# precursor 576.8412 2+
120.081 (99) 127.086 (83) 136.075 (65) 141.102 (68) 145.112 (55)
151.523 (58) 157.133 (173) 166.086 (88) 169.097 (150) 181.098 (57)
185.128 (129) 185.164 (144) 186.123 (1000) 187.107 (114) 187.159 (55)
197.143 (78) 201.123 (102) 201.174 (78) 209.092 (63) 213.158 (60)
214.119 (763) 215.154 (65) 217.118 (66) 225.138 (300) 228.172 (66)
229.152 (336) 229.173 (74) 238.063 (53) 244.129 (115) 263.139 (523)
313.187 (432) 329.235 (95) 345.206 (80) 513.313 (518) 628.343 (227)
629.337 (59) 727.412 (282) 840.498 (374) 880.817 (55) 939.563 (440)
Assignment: NVVLVDIRPQ
Reliability: high, 99%
PTMs: none
Molecular formula: C51H89N15O15
Precursor mass error: +1.4 ppm
Matched intensity: 57%
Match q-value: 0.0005
From protein: Rhodanese domain-containing protein (LOC112282921, A0A7I4DPW0)
Protein's organism: Physcomitrium patens
Neutral mass: 1151.668 Da
Residues the ladder does not order: N1-V2, I7-R8, P9-Q10
Matched peaks: 244.129 = y2; 513.313 = y4; 628.343 = y5; 727.412 = y6; 840.498 = y7; 939.563 = y8; 214.119 = b2; 313.187 = b3; 186.123 = a2; 185.164 = int VL-CO; 213.158 = int VL

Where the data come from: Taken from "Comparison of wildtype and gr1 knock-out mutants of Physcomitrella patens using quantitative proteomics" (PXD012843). The sample is from Physcomitrium patens. 15N metabolic labelling of protonema, mill homogenisation, SDS extraction, FASP tryptic digestion; nanoLC C18 50 cm gradient on Q Exactive Plus, positive mode, top-12 HCD data-dependent acquisition. Proteins were proteolysed with trypsin. These are HCD spectra.